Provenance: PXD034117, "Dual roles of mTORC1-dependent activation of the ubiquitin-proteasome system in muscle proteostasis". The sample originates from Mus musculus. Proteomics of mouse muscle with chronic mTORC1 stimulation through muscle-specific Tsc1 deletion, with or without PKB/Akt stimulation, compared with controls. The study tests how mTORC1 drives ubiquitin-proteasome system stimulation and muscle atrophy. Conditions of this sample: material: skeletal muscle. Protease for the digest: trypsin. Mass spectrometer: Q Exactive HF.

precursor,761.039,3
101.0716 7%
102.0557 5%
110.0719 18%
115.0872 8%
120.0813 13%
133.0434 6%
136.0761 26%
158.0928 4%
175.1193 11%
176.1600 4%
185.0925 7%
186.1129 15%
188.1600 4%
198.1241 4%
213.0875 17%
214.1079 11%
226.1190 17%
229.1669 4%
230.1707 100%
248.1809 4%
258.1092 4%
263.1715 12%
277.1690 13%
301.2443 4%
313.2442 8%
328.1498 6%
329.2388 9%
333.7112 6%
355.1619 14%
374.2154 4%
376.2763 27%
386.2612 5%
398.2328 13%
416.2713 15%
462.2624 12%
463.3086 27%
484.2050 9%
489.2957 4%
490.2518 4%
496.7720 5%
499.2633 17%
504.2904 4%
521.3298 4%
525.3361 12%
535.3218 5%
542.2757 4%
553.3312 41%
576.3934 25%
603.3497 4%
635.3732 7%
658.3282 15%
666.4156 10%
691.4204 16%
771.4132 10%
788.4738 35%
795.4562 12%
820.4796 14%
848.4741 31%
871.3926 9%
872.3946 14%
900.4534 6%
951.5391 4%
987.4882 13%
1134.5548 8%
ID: (tmt)-VSHLEQC(cam)FSELSNM(ox)AAGR
Estimated confidence: confident
Modifications: a TMT 6/10/11-plex tag on the N-terminus, carbamidomethylation on C7 and oxidation on M14 | Theoretical neutral mass: 2280.0830 Da | Bond coverage: 9 of 17 | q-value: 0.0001 | From protein: Spectrin beta chain, erythrocytic (Sptb, P15508) | Species: Mus musculus
Matched peaks: 175.1193: y1, 374.2154: y4, 329.2388: b1, 416.2713: b2, 553.3312: b3, 277.1690: b3^2, 666.4156: b4, 333.7112: b4^2, 795.4562: b5, 398.2328: b5^2, 462.2624: b6^2, 542.2757: b7^2, 158.0928: y1-NH3, 658.3282: y7-CH4SO, 771.4132: y8-CH4SO, 900.4534: y9-CH4SO, 987.4882: y10-CH4SO, 1134.5548: y11-CH4SO, 535.3218: b3-H2O, 301.2443: a1, 525.3361: a3, 101.0716: immonium Q, 102.0557: immonium E, 110.0719: immonium H, 120.0813: immonium F, 133.0434: immonium C(cam), 230.1707: intact tag